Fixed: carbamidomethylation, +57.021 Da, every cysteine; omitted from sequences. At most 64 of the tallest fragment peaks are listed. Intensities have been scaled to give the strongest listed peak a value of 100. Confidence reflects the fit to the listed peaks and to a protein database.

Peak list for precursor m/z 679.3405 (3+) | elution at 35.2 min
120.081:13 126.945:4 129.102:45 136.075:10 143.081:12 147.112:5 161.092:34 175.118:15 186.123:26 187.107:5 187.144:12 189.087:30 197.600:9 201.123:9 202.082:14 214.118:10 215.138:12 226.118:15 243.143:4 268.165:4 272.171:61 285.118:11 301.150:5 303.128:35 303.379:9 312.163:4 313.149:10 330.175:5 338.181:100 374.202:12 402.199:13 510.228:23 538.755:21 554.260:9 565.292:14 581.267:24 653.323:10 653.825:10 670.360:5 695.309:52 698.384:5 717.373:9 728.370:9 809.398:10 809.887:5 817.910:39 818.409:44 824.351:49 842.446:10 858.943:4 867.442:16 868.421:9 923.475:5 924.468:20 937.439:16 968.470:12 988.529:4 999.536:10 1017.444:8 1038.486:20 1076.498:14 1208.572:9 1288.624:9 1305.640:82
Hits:
- TSNVSNKPGLTLENAGDYR: 99%
PTMs: none
Formula: C85H138N26O32
Mass error: +1.3 ppm
Intensity explained: 72%
Observed mass: 2035.000 Da
Stretches of unproven order: T1-S2, S5-N6, G9-L10, G16-D17
Annotated peaks: 175.118: y1; 338.181: y2; 510.228: y4; 581.267: y5; 695.309: y6; 824.351: y7; 937.439: y8; 1038.486: y9; 1208.572: y11; 1305.640: y12; 653.323: y12++; 717.373: y13++; 817.910: y15++; 867.442: y16++; 924.468: y17++; 189.087: b2; 303.128: b3; 402.199: b4; 728.370: b14++; 1288.624: y12-NH3; 809.398: y15-NH3++; 285.118: b3-H2O; 868.421: b9-NH3; 161.092: a2; 374.202: a4; 186.123: internal NV-CO; 187.107: internal VS; 187.144: internal LT-CO; 202.082: internal SN; 214.118: internal NV; 215.138: internal LT; 243.143: internal NK; 268.165: internal PGL; 301.150: internal SNV; 312.163: internal SNK-H2O; 330.175: internal SNK; 136.075: immonium Y; 653.825: y12++ M+1; 818.409: y15++ M+1

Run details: The proteins had been digested by trypsin. Fragmentation type: HCD.